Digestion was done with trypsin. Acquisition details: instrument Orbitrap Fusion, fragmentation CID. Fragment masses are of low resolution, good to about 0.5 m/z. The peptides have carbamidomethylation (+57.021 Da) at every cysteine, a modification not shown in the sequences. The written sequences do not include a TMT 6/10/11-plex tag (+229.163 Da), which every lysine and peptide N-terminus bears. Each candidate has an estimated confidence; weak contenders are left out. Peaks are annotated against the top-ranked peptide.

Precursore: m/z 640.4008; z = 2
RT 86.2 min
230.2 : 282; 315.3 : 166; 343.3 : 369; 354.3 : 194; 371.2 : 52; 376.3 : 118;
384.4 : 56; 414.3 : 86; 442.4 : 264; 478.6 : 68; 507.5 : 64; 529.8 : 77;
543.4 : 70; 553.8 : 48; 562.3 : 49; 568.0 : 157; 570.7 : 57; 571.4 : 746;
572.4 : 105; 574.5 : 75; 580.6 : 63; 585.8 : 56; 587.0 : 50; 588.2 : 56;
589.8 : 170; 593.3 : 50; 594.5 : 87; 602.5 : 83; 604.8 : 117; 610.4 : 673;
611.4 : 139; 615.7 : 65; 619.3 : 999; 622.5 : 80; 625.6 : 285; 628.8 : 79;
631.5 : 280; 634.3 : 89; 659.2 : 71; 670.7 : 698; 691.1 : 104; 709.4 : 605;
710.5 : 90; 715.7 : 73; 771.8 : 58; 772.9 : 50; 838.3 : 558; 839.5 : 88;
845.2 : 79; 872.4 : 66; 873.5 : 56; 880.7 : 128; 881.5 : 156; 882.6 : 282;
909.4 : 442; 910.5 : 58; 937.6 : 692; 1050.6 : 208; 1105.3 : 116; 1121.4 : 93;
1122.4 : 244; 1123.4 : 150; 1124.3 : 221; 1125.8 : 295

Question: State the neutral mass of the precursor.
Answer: First m/z − 1.00728, then × 2: 1278.787 Da.

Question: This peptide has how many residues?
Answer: 10 residues long.

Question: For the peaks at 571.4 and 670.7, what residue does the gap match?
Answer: The peaks are 99.3 apart, matching valine (V) with residue mass 99.1.

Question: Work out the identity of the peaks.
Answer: 571.4 [b3]; 670.7 [b4]; 937.6 [y9]; 610.4 [y6]; 709.4 [y7]; 838.3 [y8]; 909.4 [b7]; 343.3 [b1]; 631.5 [p-H2O^2]; 442.4 [b2 or y4]; 354.3 [y3-NH3]; 315.3 [a1]; 881.5 [a7]; 611.4 [y6 M+1]; 572.4 [b3 M+1]; 710.5 [y7 M+1]; 839.5 [y8 M+1]; 414.3 [a2]; 543.4 [a3]; 910.5 [b7 M+1]; 371.2 [y3]; 593.3 [y6-NH3]

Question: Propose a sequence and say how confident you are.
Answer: {"LVEVPAAPVR": 0.99}

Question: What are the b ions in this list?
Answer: b1, b3, b4 and b7.

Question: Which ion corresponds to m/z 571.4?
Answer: The ion at m/z 571.4 is b3, corresponding to the first 3 residues (LVE), charge 1+.

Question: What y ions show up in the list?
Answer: y3, y6, y7, y8 and y9.